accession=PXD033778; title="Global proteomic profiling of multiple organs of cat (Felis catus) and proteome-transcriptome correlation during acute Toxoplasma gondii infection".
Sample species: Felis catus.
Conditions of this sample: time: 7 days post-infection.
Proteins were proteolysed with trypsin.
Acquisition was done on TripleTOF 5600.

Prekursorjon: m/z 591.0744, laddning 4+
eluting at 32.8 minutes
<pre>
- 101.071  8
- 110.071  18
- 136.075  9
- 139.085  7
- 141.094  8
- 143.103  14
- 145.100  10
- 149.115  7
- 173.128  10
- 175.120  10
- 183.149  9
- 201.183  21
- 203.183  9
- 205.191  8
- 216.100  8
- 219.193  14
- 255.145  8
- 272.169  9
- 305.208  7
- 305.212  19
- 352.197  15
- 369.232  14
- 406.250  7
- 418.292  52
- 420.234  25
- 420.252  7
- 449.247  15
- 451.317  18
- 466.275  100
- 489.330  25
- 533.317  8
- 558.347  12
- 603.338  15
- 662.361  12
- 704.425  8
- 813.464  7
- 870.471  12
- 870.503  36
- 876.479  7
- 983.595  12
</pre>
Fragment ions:
175.120	y1 +R
272.169	y2 +P
369.232	y3 +P
466.275	y4 +P
603.338	y5 +H
813.464	y7 +PI
870.503	y8 +G
983.595	y9 +L
418.292	b1 +(itraq8)-L
489.330	b2 +A
704.425	b4 +SQ
876.479	b6 +GD
255.145	y2-17
352.197	y3-17
449.247	y4-17
558.347	b3-18
216.100	internal-SQ
101.071	Imm-Q
110.071	Imm-H
305.212	cleaved tag
Top hit: (itraq8)-LASQGDSISSQLGPIHPPPR
Confidence: confident, 99%
Other contenders: none found
Elemental formula: C96[13C]7H169N30[15N]O32 | Matched intensity: 64% | Bond coverage: 12 of 19 | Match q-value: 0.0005 | Protein match: K Homology domain-containing protein (KHSRP, A0ABI8ASL3) | Position in protein: 126-145 | Protein's organism: Felis catus | Observed mass: 2360.268 Da | Residues whose order the peaks leave open: S3-Q4, G5-D6, S7-Q11, P14-I15